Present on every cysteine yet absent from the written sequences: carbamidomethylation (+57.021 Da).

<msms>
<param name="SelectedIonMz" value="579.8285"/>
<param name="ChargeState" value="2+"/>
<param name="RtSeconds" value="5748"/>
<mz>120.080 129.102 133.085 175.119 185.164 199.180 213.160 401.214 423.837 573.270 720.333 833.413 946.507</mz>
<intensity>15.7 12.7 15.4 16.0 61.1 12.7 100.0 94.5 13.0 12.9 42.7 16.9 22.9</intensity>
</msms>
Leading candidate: LVLLFGDPER [high]
Elemental formula: C54H87N13O15
Calculated monoisotopic mass: 1157.6445 Da
Mass error: -1.7 ppm
Explained intensity: 88%
Bonds covered: 6 of 9
Residues the ladder does not order: L1-V2, G6-D7, P8-E9
Peak assignments: 120.080 is F immonium, 175.119 is y(1), 185.164 is a(2), 213.160 is b(2), 401.214 is y(3), 573.270 is y(5), 720.333 is y(6), 833.413 is y(7), 946.507 is y(8)

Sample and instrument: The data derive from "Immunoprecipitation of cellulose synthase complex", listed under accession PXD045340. The biological material was derived from Arabidopsis thaliana. The sample: material: seedlings; genotype: expressing LTi6b-GFP; treatment: control bait LTi6b-GFP; time: 10 days old; extract: GFP-Trap immunoprecipitation, on-bead trypsin digest. Proteins were subjected to digestion with trypsin. Acquired on Q Exactive with HCD.